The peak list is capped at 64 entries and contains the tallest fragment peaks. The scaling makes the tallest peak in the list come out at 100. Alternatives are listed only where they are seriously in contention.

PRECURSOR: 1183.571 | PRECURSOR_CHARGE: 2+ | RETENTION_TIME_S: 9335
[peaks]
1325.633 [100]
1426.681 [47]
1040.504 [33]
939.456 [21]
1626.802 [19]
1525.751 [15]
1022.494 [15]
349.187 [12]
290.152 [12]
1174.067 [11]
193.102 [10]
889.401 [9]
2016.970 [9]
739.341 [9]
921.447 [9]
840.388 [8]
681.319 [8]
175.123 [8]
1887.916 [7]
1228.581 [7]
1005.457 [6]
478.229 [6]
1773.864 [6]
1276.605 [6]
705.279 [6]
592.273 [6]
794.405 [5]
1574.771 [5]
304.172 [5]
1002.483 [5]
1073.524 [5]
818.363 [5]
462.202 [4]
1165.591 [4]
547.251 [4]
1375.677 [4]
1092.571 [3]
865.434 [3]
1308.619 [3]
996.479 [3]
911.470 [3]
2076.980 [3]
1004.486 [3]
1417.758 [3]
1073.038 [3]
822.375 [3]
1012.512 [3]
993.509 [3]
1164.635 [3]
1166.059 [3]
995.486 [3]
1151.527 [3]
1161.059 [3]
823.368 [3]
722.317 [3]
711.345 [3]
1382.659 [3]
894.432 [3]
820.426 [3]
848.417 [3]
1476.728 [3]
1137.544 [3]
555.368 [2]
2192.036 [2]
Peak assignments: y6 (705.279); b5-H2O (722.317); y7 (818.363); b6-H2O (823.368); y8 (889.401); y9 (1002.483); y11 (1228.581); y12-NH3 (1308.619); y12 (1325.633); y13 (1426.681); y14 (1525.751); y15 (1626.802); y16 (1773.864); y17 (1887.916); y18 (2016.970); b18 (2076.980)
Top hit: YK[Carboxymethyl]ENFTVTPPEIALNEGDDR (35%)
Neutral mass: 2365.127 Da

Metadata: Sample details: organism: Synechococcus; treatment: cyanophage infection. Proteins were proteolysed with trypsin. The mass spectrometer used was Q Exactive, with HCD as the fragmentation method.